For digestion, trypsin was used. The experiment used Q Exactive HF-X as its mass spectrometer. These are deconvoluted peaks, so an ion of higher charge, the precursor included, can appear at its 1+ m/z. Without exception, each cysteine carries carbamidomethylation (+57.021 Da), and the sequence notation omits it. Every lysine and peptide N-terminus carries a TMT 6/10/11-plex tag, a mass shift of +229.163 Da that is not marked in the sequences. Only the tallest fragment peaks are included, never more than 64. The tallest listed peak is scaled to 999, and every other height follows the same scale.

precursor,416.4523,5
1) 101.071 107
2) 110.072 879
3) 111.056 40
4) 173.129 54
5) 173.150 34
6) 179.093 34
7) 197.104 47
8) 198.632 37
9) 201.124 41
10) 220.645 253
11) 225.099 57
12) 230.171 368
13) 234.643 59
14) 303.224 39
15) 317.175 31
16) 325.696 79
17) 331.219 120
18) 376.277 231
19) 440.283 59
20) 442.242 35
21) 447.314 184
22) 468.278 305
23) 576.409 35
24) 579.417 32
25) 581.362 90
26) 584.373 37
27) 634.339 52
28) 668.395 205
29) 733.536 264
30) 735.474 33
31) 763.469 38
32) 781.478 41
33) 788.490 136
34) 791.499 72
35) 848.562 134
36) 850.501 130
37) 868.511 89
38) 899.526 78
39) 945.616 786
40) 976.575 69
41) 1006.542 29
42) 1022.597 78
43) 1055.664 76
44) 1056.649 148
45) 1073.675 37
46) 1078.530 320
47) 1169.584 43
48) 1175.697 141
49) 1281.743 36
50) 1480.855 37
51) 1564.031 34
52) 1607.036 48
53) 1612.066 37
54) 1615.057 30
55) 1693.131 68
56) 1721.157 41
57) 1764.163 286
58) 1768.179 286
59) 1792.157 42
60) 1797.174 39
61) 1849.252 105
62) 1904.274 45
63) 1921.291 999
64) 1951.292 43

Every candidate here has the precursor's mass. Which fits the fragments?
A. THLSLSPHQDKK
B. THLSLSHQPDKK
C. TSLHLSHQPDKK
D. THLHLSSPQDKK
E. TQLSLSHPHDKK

(B)
Series b and y, matched ions: 10 for A, 12 for B, 9 for C, 8 for D and 4 for E.

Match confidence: 0.99
Annotated peaks:
- 101.07: immonium Q
- 110.07: immonium H
- 173.13: LS-CO internal
- 197.10: SH-CO internal
- 201.12: LS internal
- 225.10: SH internal
- 230.17: intact tag
- 234.64: b2(2+)
- 303.22: a1
- 325.70: b4-H2O(2+)
- 331.22: b1
- 376.28: y1
- 440.28: a2
- 468.28: b2
- 581.36: b3
- 668.40: b4
- 733.54: y2
- 763.47: b5-H2O
- 781.48: b5
- 848.56: y3
- 850.50: b6-H2O
- 868.51: b6
- 945.62: y4
- 1055.66: y5-H2O
- 1056.65: y5-NH3
- 1073.68: y5
- 1480.86: y9-NH3